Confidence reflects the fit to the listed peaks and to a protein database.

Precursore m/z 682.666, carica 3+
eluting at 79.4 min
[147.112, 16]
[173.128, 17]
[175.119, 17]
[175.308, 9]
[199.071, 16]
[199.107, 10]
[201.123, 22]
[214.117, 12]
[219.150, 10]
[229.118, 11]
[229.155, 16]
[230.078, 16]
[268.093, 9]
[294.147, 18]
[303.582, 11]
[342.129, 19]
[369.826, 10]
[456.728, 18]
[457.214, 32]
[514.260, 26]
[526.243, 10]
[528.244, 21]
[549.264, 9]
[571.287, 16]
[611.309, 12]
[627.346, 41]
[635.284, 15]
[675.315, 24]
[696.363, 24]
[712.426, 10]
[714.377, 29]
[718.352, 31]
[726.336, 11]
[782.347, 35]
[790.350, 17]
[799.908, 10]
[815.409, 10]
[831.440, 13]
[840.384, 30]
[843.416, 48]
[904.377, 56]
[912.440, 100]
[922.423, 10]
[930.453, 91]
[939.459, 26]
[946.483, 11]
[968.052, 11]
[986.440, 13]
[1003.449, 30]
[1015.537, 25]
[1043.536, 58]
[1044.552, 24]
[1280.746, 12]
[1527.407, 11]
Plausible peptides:
- RLEDLSESIVNDFAYM(ox)K [99%]
Modifications: oxidation on M16; Molecular formula: C89H140N22O31S; Explained intensity: 68%; Bond coverage: 13 of 16; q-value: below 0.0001; Protein's organism: Bos taurus; Measured neutral mass: 2044.976 Da; Stretches of unproven order: R1-D4
Fragment matches:
- y_1, 147.112
- internal-LS-CO, 173.128
- internal-LS, 201.123
- internal-VN, 214.117
- internal-DL, 229.118
- internal-ND, 230.078
- y_2, 294.147
- b_8-H2O(2+), 456.728
- y_3, 457.214
- b_4, 514.260
- y_4, 528.244
- b_5, 627.346
- y_5, 675.315
- b_6-H2O, 696.363
- b_6, 714.377
- y_6, 790.350
- y_7-CH4SO, 840.384
- b_7, 843.416
- y_7, 904.377
- b_8-H2O, 912.440
- b_8, 930.453
- y_8-CH4SO, 939.459
- y_8-NH3, 986.440
- y_8, 1003.449
- a_9, 1015.537
- b_9, 1043.536

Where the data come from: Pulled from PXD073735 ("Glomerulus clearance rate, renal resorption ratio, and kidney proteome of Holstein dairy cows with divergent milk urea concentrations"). Sample source (organism): Bos taurus. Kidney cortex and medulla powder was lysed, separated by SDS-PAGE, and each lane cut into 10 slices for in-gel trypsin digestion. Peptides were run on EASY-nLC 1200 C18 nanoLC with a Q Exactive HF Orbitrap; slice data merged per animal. Recorded for this sample: strain: German Holstein; material: kidney cortex and medulla; medium: total mixed ration, 15% crude protein. The digestion used trypsin. The instrument used was Q Exactive HF.